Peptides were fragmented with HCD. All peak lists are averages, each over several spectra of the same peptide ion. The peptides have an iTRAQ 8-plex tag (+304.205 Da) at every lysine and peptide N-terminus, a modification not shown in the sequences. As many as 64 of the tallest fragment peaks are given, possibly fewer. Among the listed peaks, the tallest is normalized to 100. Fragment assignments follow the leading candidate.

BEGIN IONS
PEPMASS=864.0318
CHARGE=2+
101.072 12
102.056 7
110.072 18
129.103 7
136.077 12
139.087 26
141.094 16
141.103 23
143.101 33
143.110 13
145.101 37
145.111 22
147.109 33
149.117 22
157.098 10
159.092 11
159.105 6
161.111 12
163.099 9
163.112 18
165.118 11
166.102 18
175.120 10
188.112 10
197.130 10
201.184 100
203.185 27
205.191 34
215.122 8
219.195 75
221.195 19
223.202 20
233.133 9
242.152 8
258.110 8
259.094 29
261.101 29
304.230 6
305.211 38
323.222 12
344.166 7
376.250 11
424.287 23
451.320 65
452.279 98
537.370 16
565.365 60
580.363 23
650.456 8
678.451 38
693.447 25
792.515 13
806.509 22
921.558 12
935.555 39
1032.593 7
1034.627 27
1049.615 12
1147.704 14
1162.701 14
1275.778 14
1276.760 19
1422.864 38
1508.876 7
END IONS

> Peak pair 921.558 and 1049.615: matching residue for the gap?
gap=128.057; residue=glutamine (Q); residue mass=128.059

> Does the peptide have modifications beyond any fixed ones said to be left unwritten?
No.

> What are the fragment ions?
101.07 immonium Q, 102.06 immonium E, 305.21 tag ion, 424.29 a1, 451.32 y1, 452.28 b1, 537.37 a2, 565.37 b2, 580.36 y2, 650.46 a3, 678.45 b3, 693.45 y3, 792.52 y4, 806.51 b4, 921.56 y5, 935.56 b5, 1032.59 y6-NH3, 1034.63 b6, 1049.62 y6, 1147.70 b7, 1162.70 y7, 1275.78 y8, 1276.76 b8

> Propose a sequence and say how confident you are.
1. FLLQEVLEK | very strong, 99%

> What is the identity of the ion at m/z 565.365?
The signal at m/z 565.365 is annotated b2: the first 2 residues (FL), charge 1+.

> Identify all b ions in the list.
b1, b2, b3, b4, b5, b6, b7 and b8.

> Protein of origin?
Uncharacterized lipoprotein YajG (yajG, P0ADA5), residues 78 to 86.